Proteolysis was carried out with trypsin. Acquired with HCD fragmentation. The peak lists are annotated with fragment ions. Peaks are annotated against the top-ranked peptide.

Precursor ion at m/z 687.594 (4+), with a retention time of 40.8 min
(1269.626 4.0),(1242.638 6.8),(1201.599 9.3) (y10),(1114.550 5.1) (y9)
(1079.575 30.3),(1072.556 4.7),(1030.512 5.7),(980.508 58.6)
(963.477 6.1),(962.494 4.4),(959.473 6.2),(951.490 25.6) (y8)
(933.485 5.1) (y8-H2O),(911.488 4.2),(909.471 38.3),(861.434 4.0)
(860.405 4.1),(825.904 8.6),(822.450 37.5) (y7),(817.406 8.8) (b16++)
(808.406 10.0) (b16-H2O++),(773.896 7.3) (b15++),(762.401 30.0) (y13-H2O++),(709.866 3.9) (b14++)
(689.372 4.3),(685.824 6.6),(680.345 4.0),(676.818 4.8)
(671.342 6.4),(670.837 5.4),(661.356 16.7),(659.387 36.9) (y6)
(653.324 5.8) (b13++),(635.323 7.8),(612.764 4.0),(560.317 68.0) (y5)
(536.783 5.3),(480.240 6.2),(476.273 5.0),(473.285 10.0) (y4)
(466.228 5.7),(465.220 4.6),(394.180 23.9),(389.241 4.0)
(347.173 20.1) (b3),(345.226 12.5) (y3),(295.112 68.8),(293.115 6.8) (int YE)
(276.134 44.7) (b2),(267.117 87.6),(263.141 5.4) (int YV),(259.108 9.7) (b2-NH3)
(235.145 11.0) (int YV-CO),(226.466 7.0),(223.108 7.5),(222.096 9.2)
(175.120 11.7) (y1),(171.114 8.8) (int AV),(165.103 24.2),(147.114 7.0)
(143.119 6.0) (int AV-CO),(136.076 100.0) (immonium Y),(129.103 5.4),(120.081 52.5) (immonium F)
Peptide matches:
- FQAPTGTGTHHAVLQSYEYVSQGLR	99%
Molecular formula: C122H183N35O38 | Monoisotopic mass: 2746.3463 Da | Explained intensity: 52% | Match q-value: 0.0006 | Measured neutral mass: 2746.347 Da | Peptide ends: one end was not made by the enzyme | Order not fixed by the main ion series: F1-Q2, P4-V13, G23-L24